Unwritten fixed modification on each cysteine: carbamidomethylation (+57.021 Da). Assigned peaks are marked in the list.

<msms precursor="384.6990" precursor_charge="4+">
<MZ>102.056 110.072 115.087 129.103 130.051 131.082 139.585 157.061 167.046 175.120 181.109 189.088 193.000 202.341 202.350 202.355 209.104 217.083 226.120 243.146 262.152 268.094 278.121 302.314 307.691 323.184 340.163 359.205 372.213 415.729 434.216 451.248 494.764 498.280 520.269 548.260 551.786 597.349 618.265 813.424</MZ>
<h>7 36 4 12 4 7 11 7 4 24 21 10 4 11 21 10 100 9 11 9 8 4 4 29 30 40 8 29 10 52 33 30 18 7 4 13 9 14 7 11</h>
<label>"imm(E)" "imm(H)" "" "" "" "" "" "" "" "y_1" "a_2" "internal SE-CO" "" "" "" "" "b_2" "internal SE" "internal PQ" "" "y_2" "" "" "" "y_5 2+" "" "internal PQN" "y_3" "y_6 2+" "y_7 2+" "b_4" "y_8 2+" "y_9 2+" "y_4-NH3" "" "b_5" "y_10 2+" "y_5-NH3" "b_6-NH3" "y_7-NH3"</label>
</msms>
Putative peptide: HAPQNSASEVRPSR (prob. 0.99)
Mods: none; Elemental formula: C62H102N24O22; Theoretical neutral mass: 1534.7601 Da; Matched intensity: 73%; Backbone bonds with an ion: 10 of 13; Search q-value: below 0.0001; Protein match: Cyclin-G1 (CCNI2, E1BC90); Measured neutral mass: 1534.767 Da

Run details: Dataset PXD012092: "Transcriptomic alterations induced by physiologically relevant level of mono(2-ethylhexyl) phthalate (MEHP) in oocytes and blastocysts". Species of origin: Bos taurus. The study tests whether a physiologically relevant residual level of MEHP (20 nM) during in vitro maturation of bovine oocytes alters the oocytes and the blastocysts derived from them. The oocytes were matured with or without MEHP for 22 h, and a feasibility proteomic comparison was made on pools of 200 mature oocytes per group (control and MEHP). Sample conditions: material: in vitro matured oocytes (pool of 200). The sample was digested using trypsin. The mass spectrometer was Q Exactive.